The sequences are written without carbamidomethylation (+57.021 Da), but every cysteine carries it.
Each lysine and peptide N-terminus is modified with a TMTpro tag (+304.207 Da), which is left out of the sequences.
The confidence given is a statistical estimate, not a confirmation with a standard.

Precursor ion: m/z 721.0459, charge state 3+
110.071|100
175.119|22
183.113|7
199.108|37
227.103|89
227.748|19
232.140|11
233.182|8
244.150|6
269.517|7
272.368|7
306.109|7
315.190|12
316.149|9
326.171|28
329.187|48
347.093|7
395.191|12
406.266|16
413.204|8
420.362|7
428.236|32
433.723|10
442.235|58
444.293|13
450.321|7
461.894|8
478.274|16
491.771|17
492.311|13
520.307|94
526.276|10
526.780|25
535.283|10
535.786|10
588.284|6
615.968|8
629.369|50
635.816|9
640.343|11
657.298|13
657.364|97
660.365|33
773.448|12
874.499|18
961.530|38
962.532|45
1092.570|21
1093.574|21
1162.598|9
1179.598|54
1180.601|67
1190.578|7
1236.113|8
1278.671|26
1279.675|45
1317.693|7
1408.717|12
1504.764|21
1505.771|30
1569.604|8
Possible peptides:
  TNHPEVSMSTISEVLGR: near certain
Mods: only the fixed ones
Mass error: -0.5 ppm
Intensity explained: 79%
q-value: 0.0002
Source protein: Zinc finger protein ZFAT (ZFAT, Q9P243)
Neutral mass: 2160.116 Da
Order not fixed by the main ion series: P4-E5, S12-E13, V14-L15
Fragment annotation: H immonium = 110.071, b3 = 657.364, b2 = 520.307, int(PE) = 227.103, y11 13C = 1180.601, b5 2+ = 442.235, y11 = 1179.598, a3 = 629.369, b3 2+ = 329.187, y9 13C = 962.532, y9 = 961.530, int(PE-CO) = 199.108, y6 = 660.365, y14 13C = 1505.771, int(PEV) = 326.171, y12 = 1278.671, y1 = 175.119, y10 13C = 1093.574, y14 = 1504.764, y10 = 1092.570, y8 = 874.499, b6 2+ = 491.771, b1 = 406.266, a2 = 492.311, y4 = 444.293, y7 = 773.448, y2 = 232.140, b3-NH3 = 640.343, b7 2+ 13C = 535.786, b7 2+ = 535.283, b5-NH3 2+ = 433.723, b7-H2O 2+ = 526.276, int(EVS) = 316.149, int(PEVS) = 413.204, int(SMS) = 306.109

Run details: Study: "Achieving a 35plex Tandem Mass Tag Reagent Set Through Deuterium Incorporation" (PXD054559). Species of origin: Homo sapiens. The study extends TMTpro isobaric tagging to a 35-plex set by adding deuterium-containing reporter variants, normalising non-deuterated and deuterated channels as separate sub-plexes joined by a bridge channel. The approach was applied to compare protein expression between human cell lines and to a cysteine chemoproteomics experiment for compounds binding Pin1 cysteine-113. The sample: material: cells. The peptides result from digestion with trypsin. Fragment ions were generated by HCD.